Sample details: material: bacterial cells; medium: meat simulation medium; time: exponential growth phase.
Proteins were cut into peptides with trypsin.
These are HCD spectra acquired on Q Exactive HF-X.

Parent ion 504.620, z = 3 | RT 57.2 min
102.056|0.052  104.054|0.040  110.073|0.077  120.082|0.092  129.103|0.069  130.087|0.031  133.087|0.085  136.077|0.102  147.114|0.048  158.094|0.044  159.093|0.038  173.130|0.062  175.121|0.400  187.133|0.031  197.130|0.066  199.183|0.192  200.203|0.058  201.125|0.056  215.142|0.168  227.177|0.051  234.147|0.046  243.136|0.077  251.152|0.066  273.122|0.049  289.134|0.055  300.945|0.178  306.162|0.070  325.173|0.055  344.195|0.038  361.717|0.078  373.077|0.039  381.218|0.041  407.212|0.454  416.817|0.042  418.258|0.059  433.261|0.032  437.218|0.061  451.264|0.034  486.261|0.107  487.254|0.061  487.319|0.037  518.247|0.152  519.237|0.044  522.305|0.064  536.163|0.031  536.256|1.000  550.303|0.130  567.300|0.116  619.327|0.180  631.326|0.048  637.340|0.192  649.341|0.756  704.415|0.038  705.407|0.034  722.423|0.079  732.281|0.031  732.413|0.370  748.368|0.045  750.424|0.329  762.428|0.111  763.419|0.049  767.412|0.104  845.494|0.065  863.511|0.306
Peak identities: 175.121 (y1 +R), 306.162 (y2 +M), 407.212 (y3 +T), 536.256 (y4 +E), 649.341 (y5 +I), 325.173 (y5 2+), 762.428 (y6 +L), 437.218 (b4), 550.303 (b5 +L), 637.340 (b6 +S), 750.424 (b7 +I), 863.511 (b8 +L), 158.094 (y1-NH3), 289.134 (y2-NH3), 518.247 (y4-H2O), 519.237 (y4-NH3), 631.326 (y5-H2O), 619.327 (b6-H2O), 732.413 (b7-H2O), 845.494 (b8-H2O), 722.423 (a7), 173.130 (int. LS-CO), 199.183 (int. IL-CO), 201.125 (int. LS), 215.142 (int. EL-CO), 227.177 (int. IL), 243.136 (int. EL), 251.152 (int. LH), 102.056 (imm. E), 104.054 (imm. M), 110.073 (imm. H)
Putative IDs:
- GELHLSILIETMR	99%
Mods: none | Calculated monoisotopic mass: 1510.8177 Da | Intensity explained: 74% | Bonds covered: 9 of 12 | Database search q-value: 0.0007 | Residues whose order the peaks leave open: G1-H4